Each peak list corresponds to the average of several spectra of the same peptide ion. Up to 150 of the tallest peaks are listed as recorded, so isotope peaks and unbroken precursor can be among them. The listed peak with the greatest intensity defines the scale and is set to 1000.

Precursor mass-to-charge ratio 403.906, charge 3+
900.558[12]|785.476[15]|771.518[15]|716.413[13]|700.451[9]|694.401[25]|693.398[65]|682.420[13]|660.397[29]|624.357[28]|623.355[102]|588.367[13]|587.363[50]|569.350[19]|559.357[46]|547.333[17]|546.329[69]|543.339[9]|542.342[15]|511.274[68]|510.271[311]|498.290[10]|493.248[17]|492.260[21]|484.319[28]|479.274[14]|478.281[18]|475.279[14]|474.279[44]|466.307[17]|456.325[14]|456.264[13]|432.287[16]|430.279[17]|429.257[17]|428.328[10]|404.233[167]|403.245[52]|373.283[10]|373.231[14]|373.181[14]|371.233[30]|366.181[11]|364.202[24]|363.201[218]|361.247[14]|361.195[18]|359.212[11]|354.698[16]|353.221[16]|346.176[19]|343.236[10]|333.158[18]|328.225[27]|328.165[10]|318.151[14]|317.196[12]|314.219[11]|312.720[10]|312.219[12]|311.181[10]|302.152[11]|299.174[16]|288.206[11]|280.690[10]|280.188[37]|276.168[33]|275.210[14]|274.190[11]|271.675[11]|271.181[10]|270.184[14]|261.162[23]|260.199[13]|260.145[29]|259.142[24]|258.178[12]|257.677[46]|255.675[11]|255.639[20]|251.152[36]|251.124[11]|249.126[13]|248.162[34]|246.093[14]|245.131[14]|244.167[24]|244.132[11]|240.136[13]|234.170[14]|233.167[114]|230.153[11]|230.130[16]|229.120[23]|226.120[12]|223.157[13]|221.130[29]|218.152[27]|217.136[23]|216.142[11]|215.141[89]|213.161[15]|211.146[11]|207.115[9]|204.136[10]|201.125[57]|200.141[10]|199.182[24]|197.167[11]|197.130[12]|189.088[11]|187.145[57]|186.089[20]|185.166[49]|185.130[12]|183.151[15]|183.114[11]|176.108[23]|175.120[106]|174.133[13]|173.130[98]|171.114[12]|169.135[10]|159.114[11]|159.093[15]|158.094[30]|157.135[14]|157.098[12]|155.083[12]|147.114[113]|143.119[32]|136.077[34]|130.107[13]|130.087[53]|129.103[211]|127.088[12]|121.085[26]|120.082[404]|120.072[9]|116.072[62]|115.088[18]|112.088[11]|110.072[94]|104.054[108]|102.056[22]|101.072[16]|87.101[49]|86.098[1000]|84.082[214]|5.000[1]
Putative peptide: MKTLILFSTR - 99%
Modified residues: none
Source protein: Protoporphyrinogen IX dehydrogenase [quinone] (hemG, P0ACB4)
Residues: 1-10
Protein's organism: Escherichia coli
Residues whose order the peaks leave open: M1-K2
Peak annotations: 175.120 -> y1 | 276.168 -> y2 | 363.201 -> y3 | 510.271 -> y4 | 255.639 -> y4²⁺ | 623.355 -> y5 | 260.145 -> b2 | 361.195 -> b3 | 474.279 -> b4 | 587.363 -> b5 | 700.451 -> b6 | 158.094 -> y1-NH3 | 259.142 -> y2-NH3 | 346.176 -> y3-NH3 | 492.260 -> y4-H2O | 493.248 -> y4-NH3 | 456.264 -> b4-H2O | 569.350 -> b5-H2O | 187.145 -> int(TL-CO) | 189.088 -> int(ST) | 197.130 -> int(TL-H2O) | 215.141 -> int(TL) | 230.153 -> int(KT) | 233.167 -> int(LF-CO) | 261.162 -> int(LF) | 328.225 -> int(TLI) | 343.236 -> int(KTL) | 456.325 -> int(KTLI) | 84.082 -> immonium K-NH3 | 86.098 -> immonium L/I | 104.054 -> immonium M | 112.088 -> immonium R-NH3 | 120.082 -> immonium F | 87.101 -> immonium L/I isotope | 121.085 -> immonium F isotope | 216.142 -> int(TL) isotope | 234.170 -> int(LF-CO) isotope | 364.202 -> y3 isotope | 475.279 -> b4 isotope | 511.274 -> y4 isotope | 588.367 -> b5 isotope | 624.357 -> y5 isotope

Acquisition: Sample: Escherichia coli. Spectra were acquired by HCD fragmentation.